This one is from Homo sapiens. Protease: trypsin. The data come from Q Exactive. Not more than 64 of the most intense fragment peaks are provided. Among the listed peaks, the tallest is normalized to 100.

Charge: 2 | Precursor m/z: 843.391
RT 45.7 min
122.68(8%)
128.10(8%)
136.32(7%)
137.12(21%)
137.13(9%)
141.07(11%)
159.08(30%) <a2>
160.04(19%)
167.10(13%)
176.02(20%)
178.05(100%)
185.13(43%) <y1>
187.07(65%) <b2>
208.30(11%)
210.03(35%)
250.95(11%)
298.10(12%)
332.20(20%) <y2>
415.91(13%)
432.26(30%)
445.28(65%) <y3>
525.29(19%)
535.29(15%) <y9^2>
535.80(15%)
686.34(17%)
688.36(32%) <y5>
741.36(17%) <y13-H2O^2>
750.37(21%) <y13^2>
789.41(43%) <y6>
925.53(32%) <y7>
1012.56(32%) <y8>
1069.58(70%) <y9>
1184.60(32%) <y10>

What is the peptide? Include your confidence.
{"GEEDADGSK[+8.0142]TQDLFR[+10.0083]": "confident"}

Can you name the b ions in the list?
b2.

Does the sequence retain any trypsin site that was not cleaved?
There are none.

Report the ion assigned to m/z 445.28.
m/z 445.28 is due to y3, that is, the last 3 residues (LFR), charge 1+.

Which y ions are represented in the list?
y1, y2, y3, y5, y6, y7, y8, y9, y10 and y13.